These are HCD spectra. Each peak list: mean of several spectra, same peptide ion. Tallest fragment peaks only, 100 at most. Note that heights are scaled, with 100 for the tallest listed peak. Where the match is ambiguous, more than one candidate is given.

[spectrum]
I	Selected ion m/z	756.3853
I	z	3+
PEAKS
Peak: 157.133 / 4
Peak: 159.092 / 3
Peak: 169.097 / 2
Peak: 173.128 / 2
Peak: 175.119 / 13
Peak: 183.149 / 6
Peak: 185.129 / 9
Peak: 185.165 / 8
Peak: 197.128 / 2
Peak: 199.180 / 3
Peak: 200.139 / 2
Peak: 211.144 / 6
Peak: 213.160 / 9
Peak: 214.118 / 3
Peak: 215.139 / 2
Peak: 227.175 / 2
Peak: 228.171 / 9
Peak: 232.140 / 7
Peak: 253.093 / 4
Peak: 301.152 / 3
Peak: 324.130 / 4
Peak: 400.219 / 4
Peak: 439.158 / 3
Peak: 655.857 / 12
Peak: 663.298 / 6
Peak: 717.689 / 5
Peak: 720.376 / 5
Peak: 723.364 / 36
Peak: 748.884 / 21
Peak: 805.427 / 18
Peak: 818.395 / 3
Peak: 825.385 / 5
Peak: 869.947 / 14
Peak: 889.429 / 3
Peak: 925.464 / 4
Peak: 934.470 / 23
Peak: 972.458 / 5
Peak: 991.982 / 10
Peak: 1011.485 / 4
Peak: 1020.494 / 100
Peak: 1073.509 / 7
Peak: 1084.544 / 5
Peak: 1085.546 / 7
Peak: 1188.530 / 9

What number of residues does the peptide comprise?
The peptide is 20 residues long.

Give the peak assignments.
mz,ion
175.12,y1+
720.38,y12++
748.88,y13++
805.43,y14++
869.95,y15++
934.47,y16++
991.98,y17++
1020.49,y18++
1084.54,y19++
723.36,y19+++
228.17,b2+
400.22,b4+
1085.55,b11+
818.40,y6-NH3+
889.43,y7-NH3+
925.46,y16-H2O++
1011.49,y18-H2O++
211.14,b2-NH3+
301.15,internal KGD

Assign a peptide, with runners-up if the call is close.
VKGDEELGGISIYAFNENRR
Confidence in the match: 99%